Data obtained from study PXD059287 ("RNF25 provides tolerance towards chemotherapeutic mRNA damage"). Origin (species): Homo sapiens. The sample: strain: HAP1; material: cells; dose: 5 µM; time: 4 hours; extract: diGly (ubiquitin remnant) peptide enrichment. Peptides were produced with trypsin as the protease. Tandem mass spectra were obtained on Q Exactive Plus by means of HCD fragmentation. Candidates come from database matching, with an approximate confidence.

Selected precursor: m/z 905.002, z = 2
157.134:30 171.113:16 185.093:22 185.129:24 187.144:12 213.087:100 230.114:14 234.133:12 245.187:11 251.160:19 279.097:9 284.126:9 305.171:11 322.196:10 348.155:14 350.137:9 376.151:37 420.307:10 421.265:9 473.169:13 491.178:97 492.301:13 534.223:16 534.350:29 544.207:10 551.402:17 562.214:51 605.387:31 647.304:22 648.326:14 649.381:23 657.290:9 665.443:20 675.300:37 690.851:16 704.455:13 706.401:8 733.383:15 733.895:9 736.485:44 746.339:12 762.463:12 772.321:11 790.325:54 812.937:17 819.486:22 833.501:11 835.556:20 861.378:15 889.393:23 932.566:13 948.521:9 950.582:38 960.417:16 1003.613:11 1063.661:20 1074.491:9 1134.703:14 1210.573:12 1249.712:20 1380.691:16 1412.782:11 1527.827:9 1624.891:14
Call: LAPDYDALDVANK(+8.01)IGII (0.99)
Modifications: a heavy SILAC label on K13
Matched intensity: 49%
Bond coverage: 12 of 16
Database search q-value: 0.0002
Taxon: Homo sapiens
Precursor neutral mass: 1807.989 Da
Residues whose order the peaks leave open: L1-A2, K13-G15
What each peak is: 491.18 [int(PDYD)]; 562.21 [int(PDYDA)]; 736.49 [y7]; 950.58 [y9]; 376.15 [int(PDY)]; 675.30 [b6]; 157.13 [a2]; 185.13 [b2]; 647.30 [a6]; 1063.66 [y10]; 665.44 [y6]; 1249.71 [y12]; 835.56 [y8]; 551.40 [y5]; 812.94 [y15++]; 1624.89 [y15]; 1134.70 [y11]; 932.57 [y9-H2O]; 746.34 [b7]; 1412.78 [y13]; 245.19 [y2]; 420.31 [int(K(+8.01)IGI)]; 322.20 [int(ANK(+8.01))]; 421.27 [int(VANK(+8.01))]; 284.13 [int(APD)]; 1527.83 [y14]; 350.14 [int(YDA)]; 657.29 [b6-H2O]